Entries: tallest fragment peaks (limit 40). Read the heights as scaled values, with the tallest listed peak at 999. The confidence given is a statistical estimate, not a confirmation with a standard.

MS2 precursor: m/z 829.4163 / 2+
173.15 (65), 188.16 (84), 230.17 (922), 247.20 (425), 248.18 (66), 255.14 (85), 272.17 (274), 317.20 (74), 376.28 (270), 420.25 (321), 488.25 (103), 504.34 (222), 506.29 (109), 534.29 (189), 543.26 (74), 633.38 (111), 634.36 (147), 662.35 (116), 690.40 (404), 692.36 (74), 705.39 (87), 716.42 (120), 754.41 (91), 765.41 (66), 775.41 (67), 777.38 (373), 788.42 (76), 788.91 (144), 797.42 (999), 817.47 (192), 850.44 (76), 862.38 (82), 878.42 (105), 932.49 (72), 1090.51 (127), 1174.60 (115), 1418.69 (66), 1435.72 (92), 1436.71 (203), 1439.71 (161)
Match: [TMT6plex]-W[Trp->Kynurenin]NQDTM[Oxidation]EQK[TMT6plex] (prob. 90%)
Calculated mass: 1656.8183 Da
Mass error: -0.2 ppm
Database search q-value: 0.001
Measured neutral mass: 1656.818 Da
Residues whose order the peaks leave open: none
Peak annotations: [(230.17, "intact tag"), (376.28, "y1"), (420.25, "b1"), (504.34, "y2"), (506.29, "a2"), (534.29, "b2"), (633.38, "y3"), (634.36, "a3"), (662.35, "b3"), (716.42, "y4-64"), (777.38, "b4"), (797.42, "prec-64^2"), (817.47, "y5-64"), (878.42, "b5"), (932.49, "y6-64"), (1090.51, "b7-64"), (1174.60, "y8-64")]

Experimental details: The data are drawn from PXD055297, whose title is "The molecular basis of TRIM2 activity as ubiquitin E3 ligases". Species listed for the study: Homo sapiens and Mus musculus. Sample details: method: TMT isobaric labelling, high pH reversed-phase fractionation, nanoLC-MS/MS DDA; fraction: fraction 11. The digesting enzyme was trypsin. Note that fragmentation was by HCD.